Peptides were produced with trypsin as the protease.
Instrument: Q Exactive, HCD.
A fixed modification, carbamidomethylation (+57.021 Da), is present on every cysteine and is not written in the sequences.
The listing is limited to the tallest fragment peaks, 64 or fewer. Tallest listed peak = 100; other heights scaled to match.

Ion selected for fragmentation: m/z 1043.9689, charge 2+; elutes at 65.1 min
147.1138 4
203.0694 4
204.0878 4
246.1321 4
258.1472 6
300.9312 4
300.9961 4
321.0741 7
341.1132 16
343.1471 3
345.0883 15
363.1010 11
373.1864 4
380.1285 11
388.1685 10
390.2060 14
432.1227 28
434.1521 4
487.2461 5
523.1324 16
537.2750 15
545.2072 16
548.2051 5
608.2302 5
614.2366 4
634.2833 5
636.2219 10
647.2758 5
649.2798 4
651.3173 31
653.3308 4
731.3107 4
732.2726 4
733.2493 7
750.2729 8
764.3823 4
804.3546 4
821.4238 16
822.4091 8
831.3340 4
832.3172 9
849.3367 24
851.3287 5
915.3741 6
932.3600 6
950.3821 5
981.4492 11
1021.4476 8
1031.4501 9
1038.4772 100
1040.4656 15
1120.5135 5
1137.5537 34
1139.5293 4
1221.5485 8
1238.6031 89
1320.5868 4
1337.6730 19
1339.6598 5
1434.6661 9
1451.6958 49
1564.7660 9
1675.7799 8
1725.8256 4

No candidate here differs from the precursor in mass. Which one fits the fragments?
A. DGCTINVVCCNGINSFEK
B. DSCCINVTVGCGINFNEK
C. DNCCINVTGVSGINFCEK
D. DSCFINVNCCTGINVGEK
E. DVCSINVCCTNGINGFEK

Candidate B: DSCCINVTVGCGINFNEK. Match counts for b and y ions: 1 for A, 19 for B, 1 for C, 3 for D and 3 for E.

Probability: 99%
Identified fragments: 147.11 (y1); 203.07 (b2); 258.15 (y2-H2O); 321.07 (internal CC); 345.09 (b3-H2O); 363.10 (b3); 388.17 (internal CIN); 390.21 (y3); 523.13 (b4); 537.28 (y4); 548.21 (internal CCIN); 634.28 (y5-NH3); 636.22 (b5); 651.32 (y5); 733.25 (b6-NH3); 750.27 (b6); 764.38 (y6); 821.42 (y7); 831.33 (b7-H2O); 832.32 (b7-NH3); 849.34 (b7); 932.36 (b8-H2O); 950.38 (b8); 981.45 (y8); 1021.45 (y9-NH3); 1031.45 (b9-H2O); 1038.48 (y9); 1120.51 (y10-NH3); 1137.55 (y10); 1221.55 (y11-NH3); 1238.60 (y11); 1337.67 (y12); 1434.67 (y13-NH3); 1451.70 (y13); 1564.77 (y14)